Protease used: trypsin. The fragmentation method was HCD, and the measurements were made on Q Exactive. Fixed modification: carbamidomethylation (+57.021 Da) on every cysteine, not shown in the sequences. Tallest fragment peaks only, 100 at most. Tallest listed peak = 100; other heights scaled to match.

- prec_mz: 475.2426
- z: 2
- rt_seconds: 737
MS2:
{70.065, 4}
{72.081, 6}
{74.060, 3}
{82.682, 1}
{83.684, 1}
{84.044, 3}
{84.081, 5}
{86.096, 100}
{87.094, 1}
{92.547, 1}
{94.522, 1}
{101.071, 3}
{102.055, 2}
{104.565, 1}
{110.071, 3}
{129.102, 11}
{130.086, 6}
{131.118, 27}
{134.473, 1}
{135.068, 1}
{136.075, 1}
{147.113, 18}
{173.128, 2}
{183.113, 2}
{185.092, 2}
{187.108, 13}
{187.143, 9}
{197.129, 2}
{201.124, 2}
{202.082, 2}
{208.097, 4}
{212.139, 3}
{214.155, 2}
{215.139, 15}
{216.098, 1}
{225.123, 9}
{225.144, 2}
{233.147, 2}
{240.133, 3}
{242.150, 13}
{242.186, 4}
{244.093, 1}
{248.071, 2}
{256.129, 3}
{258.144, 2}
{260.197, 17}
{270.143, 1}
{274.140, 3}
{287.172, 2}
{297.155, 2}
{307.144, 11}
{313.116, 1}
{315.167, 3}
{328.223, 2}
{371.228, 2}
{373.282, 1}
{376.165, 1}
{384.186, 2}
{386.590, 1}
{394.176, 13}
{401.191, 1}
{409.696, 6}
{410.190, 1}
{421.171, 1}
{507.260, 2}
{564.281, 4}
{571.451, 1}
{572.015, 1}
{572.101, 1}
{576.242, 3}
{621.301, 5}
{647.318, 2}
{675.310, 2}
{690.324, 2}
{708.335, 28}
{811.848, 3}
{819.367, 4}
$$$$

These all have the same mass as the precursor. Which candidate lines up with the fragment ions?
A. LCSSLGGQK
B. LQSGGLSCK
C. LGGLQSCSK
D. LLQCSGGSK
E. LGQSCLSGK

B (LQSGGLSCK). b and y ions matched to peaks: 2 for A, 8 for B, 2 for C, 1 for D and 2 for E.

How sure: 0.99
Ion assignments: 84.044 imm. Q-NH3, 84.081 imm. K-NH3, 86.096 imm. L/I, 101.071 imm. Q, 129.102 y(1)-H2O, 130.086 y(1)-NH3, 147.113 y(1), 173.128 int LS-CO, 183.113 int LS-H2O, 201.124 int LS, 202.082 int SGG, 214.155 a(2), 216.098 int QS, 225.123 b(2)-NH3, 240.133 int GLS-H2O, 242.150 b(2), 248.071 int SC, 258.144 int GLS, 307.144 y(2), 315.167 int SGGL, 376.165 y(3)-H2O, 394.176 y(3), 409.696 y(8)-H2O^2, 410.190 y(8)-NH3^2, 507.260 y(4), 564.281 y(5), 621.301 y(6), 690.324 y(7)-H2O, 708.335 y(7), 819.367 y(8)-NH3